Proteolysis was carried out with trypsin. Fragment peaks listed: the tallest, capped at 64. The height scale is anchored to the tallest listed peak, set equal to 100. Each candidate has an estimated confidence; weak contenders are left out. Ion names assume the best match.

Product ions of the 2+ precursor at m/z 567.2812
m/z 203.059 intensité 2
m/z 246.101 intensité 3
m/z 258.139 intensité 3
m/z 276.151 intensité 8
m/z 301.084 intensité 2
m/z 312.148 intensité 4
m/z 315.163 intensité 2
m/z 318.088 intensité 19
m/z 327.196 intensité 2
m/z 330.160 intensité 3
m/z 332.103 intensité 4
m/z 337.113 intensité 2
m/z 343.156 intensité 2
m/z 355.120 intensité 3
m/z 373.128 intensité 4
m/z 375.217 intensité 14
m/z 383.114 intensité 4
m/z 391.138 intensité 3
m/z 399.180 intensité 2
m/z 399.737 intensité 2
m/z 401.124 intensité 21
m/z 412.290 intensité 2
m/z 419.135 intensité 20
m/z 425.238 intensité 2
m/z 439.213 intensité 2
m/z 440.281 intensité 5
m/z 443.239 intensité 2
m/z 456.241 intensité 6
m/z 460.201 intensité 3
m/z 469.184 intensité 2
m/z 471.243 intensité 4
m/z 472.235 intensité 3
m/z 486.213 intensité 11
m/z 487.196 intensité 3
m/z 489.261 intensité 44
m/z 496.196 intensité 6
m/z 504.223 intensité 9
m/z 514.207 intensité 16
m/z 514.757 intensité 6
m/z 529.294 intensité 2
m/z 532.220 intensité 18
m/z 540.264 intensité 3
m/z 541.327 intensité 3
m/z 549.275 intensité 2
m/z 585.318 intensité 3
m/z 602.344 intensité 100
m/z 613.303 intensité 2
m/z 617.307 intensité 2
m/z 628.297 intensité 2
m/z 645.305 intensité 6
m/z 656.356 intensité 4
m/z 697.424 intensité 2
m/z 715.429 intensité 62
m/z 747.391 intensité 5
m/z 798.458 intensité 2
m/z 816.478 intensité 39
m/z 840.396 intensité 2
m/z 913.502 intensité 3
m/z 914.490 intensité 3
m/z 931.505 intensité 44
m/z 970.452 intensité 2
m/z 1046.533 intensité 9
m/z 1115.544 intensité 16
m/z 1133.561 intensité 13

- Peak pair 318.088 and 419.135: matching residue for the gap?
  Measured gap 101.047 versus residue mass 101.048: a match to threonine (T).

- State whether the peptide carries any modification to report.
  No, there is none to report.

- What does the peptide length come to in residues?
  Its length is 10 residues.

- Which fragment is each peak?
  y2 276.15
y3 375.22
y4 489.26
y5 602.34
y6 715.43
y7 816.48
y8 931.51
y9 1046.53
b3 318.09
b4 419.14
b5 532.22
b6 645.31
y2-18 258.14
y4-18 471.24
y4-17 472.24
y5-17 585.32
y6-18 697.42
y7-18 798.46
y7-18^2+ 399.74
y8-18 913.50
y8-17 914.49
y9-18^2+ 514.76
b4-18 401.12
b5-18 514.21
b8-18 840.40
b9-17 970.45
a5 504.22
a6 617.31
precursor 1133.56
internal DTL 330.16
internal DDT 332.10
internal NVE 343.16
internal LLNV 440.28
internal LNVE 456.24

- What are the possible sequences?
  SDDTLLNVEK
Chance of being right: 0.99

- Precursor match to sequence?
  The calculated m/z equals 567.2879; accordingly, the error equals -11.8 ppm.

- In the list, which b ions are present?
  b3, b4, b5 and b6.